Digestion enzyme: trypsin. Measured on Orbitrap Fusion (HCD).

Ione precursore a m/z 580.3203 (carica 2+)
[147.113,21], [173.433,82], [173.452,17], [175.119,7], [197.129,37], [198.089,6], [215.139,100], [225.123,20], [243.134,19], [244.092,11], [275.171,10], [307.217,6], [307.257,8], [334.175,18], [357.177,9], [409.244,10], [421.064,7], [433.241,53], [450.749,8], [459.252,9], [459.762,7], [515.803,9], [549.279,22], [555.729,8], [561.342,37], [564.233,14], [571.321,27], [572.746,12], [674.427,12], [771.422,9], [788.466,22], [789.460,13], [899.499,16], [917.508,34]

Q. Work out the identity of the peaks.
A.
ion	m/z
y1	147.113
y3	275.171
y5	433.241
y6	561.342
y7	674.427
y8	788.466
y9	917.508
y9²⁺	459.252
y10²⁺	515.803
b2	243.134
y8-NH3	771.422
y9-H2O	899.499
y9-NH3²⁺	450.749
b2-H2O	225.123
a2	215.139
p-H2O²⁺	571.321
int EN	244.092
int IEN	357.177

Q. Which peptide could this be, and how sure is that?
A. EIENIKGTGAK, probability 0.99

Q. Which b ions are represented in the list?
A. b2.